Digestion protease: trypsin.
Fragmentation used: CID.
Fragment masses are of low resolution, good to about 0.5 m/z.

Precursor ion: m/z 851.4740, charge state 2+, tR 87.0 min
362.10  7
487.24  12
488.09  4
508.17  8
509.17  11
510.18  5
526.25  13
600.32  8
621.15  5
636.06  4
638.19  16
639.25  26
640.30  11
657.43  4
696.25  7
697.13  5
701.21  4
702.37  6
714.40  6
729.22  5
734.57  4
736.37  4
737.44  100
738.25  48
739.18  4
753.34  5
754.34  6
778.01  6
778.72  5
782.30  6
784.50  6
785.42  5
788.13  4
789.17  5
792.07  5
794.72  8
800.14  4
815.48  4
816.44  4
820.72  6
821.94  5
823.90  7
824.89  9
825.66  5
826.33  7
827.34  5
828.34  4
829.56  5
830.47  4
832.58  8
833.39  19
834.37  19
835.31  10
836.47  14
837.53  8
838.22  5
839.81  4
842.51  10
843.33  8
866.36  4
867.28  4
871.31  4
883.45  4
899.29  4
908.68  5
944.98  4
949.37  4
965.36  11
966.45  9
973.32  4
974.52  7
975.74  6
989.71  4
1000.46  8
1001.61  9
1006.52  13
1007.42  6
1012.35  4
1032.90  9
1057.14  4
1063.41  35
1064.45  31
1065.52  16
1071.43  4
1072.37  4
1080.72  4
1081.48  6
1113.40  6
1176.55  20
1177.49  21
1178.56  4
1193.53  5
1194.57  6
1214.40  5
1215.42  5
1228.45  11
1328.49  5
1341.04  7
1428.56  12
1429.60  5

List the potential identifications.
IDPSILGGLVVEFSQK
How sure: near certain

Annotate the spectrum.
y3 +SQK (362.10), y4 +F (509.17), y5 +E (638.19), y7 +VV (836.47), y8 +L (949.37), y9 +G (1006.52), y10 +G (1063.41), y11 +L (1176.55), y15++ (794.72), b5 (526.25), b6 +L (639.25), b7 +G (696.25), b8 +G (753.34), b9 +L (866.36), b10 +V (965.36), b12 +VE (1193.53), b5-H2O (508.17), y6 or y14++ (737.44), parent-H2O++ (842.51), y4 isotope (510.18), b6 isotope (640.30), y7 isotope (837.53), y9 isotope (1007.42)

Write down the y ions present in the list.
y3, y4, y5, y7, y8, y9, y10, y11 and y15.

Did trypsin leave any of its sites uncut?
No.

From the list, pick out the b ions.
b5, b6, b7, b8, b9, b10 and b12.